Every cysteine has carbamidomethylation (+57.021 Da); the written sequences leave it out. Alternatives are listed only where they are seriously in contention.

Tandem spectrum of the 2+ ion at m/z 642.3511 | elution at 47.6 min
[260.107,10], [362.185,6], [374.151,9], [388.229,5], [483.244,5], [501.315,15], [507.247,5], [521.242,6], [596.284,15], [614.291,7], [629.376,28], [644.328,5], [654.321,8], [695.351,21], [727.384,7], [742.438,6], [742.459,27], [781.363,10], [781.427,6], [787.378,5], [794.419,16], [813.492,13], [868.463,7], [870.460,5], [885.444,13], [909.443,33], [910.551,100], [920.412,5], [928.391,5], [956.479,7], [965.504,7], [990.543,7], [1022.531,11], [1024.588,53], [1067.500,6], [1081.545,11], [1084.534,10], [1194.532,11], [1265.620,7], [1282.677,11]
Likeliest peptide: MQNPALQLVNR
Match probability: 0.99
Mods: none | Monoisotopic mass: 1282.6816 Da | Mass error: +4.7 ppm | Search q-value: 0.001 | Precursor neutral mass: 1282.688 Da | Stretches of unproven order: M1-Q2, V9-R11
Identified fragments:
- 910.55: y8+
- 1024.59: y9+
- 629.38: y5+
- 742.46: y6+
- 501.32: y4+
- 813.49: y7+
- 260.11: b2+
- 374.15: b3+
- 388.23: y3+

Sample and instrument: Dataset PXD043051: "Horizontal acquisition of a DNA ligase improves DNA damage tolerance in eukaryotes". The sample under study is from Adineta vaga. The sample: material: whole animal soluble protein extract. The proteins underwent trypsin digestion. Instrument = timsTOF Pro.